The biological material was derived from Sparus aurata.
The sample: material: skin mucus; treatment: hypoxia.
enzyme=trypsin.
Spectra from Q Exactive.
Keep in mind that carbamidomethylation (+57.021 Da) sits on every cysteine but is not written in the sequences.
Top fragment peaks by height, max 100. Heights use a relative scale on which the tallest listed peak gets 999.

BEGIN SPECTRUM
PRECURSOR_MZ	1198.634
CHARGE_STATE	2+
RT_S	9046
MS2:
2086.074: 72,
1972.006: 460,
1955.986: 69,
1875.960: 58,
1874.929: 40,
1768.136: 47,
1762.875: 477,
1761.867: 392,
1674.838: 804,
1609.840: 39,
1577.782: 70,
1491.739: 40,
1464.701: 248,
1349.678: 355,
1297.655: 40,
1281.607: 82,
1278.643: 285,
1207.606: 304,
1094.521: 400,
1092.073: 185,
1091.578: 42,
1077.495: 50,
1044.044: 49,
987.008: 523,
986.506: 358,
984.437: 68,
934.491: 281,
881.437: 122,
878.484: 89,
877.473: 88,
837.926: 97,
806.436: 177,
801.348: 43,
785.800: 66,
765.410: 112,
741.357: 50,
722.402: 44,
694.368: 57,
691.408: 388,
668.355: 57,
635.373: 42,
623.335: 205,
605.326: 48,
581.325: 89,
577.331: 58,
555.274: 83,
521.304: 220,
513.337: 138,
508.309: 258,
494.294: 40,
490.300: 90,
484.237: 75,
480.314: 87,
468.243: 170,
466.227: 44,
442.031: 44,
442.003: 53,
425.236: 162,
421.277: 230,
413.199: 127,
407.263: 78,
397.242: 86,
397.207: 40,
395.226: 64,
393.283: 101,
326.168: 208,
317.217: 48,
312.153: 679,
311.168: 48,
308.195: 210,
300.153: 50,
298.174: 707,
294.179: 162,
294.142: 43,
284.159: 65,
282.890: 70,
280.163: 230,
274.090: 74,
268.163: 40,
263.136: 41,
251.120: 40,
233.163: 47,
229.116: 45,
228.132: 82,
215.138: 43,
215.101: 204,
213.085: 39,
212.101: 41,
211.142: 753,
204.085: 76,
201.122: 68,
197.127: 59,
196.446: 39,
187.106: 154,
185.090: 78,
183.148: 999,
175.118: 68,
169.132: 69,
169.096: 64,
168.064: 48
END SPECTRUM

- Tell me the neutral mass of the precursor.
  With 1.00728 as the proton mass, (m/z − 1.00728) × 2 = 2395.253 Da.

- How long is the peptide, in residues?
  Residues: 23.

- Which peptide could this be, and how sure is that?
  1. DVPLPISPIDAALCGADGINLFK (very high)

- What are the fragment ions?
  169.132: VP-CO internal, 183.148: PL-CO internal, 185.090: SP internal, 187.106: a2+, 197.127: VP internal, 201.122: IS internal, 211.142: PL internal, 215.101: b2+, 228.132: IN internal, 229.116: ID internal, 280.163: PIS-H2O internal, 284.159: a3+, 294.142: b3-H2O+, 294.179: y2+, 298.174: PIS internal, 300.153: IDA internal, 308.195: PLP internal, 312.153: b3+, 326.168: PID internal, 395.226: PISP internal, 397.207: PIDA internal, 397.242: a4+, 407.263: y3+, 413.199: SPID internal, 421.277: PLPI internal, 425.236: b4+, 468.243: PIDAA internal, 508.309: PLPIS internal, 521.304: y4+, 581.325: PIDAAL internal, 623.335: PISPID internal, 635.373: b6+, 691.408: y6+, 722.402: b7+, 806.436: y7+, 837.926: y16++, 877.473: y8+, 881.437: y17++, 934.491: y9+, 986.506: y19++, 987.008: y19++ M+1, 1077.495: y10-NH3+, 1091.578: y21++, 1094.521: y10+, 1207.606: y11+, 1278.643: y12+, 1349.678: y13+, 1464.701: y14+, 1577.782: y15+, 1674.838: y16+, 1761.867: y17+, 1762.875: y17+ M+1, 1972.006: y19+

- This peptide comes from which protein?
  Hemopexin (hpxb, A0A671UBA2), residues 379 to 401.

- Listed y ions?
  y2, y3, y4, y6, y7, y8, y9, y10, y11, y12, y13, y14, y15, y16, y17, y19 and y21.